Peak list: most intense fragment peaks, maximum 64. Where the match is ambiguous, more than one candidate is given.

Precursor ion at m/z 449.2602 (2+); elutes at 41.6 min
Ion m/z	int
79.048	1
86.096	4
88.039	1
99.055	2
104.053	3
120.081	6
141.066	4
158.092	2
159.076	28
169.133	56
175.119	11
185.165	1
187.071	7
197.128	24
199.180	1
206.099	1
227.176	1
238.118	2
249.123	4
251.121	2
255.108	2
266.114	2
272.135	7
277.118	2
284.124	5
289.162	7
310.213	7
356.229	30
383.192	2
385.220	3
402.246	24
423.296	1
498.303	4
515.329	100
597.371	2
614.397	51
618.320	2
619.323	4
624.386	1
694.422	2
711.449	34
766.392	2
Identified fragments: immonium L/I = 86.096, a1+ = 88.039, y1-NH3+ = 158.092, a2+ = 159.076, internal PV-CO = 169.133, y1+ = 175.119, b2+ = 187.071, internal PV = 197.128, internal LI-CO = 199.180, internal LI = 227.176, b3-H2O+ = 266.114, y2-NH3+ = 272.135, b3+ = 284.124, y2+ = 289.162, internal PVL = 310.213, y6++ = 356.229, b4+ = 383.192, y3-NH3+ = 385.220, y3+ = 402.246, internal PVLI = 423.296, y4-NH3+ = 498.303, y4+ = 515.329, y5-NH3+ = 597.371, y5+ = 614.397, y6-NH3+ = 694.422, y6+ = 711.449
Peptide: DAPVLINR
Confidence: 0.99
Modified residues: none
Chemical formula: C39H68N12O12
Theoretical neutral mass: 896.5080 Da
Mass error: -2.4 ppm
Matched intensity: 92%
Bonds covered: 6 of 7
Residues the ladder does not order: D1-A2

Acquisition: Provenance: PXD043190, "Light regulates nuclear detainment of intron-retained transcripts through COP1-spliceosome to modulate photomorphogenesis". Sample source (organism): Arabidopsis thaliana. Digested with trypsin. Instrument = Orbitrap Fusion; fragmentation = HCD.